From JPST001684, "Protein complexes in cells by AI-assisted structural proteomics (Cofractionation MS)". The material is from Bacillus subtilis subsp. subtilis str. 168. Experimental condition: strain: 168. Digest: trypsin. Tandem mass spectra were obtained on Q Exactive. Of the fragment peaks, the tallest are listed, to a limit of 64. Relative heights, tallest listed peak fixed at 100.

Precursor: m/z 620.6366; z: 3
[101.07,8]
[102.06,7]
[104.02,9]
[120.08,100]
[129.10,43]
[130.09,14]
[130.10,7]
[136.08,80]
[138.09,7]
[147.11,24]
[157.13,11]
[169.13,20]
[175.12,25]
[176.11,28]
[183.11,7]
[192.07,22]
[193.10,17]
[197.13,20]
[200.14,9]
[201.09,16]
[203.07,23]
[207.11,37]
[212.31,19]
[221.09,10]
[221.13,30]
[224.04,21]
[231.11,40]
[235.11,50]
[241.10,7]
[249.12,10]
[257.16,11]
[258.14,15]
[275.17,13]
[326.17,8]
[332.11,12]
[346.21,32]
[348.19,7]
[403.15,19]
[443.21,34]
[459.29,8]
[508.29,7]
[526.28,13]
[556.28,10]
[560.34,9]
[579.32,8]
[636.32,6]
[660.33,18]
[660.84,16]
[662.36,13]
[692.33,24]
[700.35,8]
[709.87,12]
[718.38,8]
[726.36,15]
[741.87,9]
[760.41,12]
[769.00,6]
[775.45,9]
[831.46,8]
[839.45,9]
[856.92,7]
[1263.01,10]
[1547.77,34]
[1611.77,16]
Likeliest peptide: FTEVGYVGRDVESM[+15.9949]VR, probability 0.90
Molecular formula: C80H126N22O27S
Calculated monoisotopic mass: 1858.8883 Da
Precursor error: -0.2 ppm
Explained intensity: 36%
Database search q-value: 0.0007
From protein: ATP-dependent protease ATPase subunit ClpY (clpY, P39778)
Protein positions: 88-103
Protein's organism: Bacillus subtilis
Observed mass: 1858.888 Da
Ions assigned: [(120.08, "imm. F"), (136.08, "imm. Y"), (231.11, "b2-18"), (1547.77, "y14-64"), (221.13, "a2"), (175.12, "y1"), (692.33, "y12(2+)"), (660.33, "y12-64(2+)"), (1611.77, "y14"), (709.87, "y13-64(2+)"), (257.16, "y2-17"), (249.12, "b2"), (741.87, "y13(2+)"), (856.92, "y15(2+)"), (102.06, "imm. E")]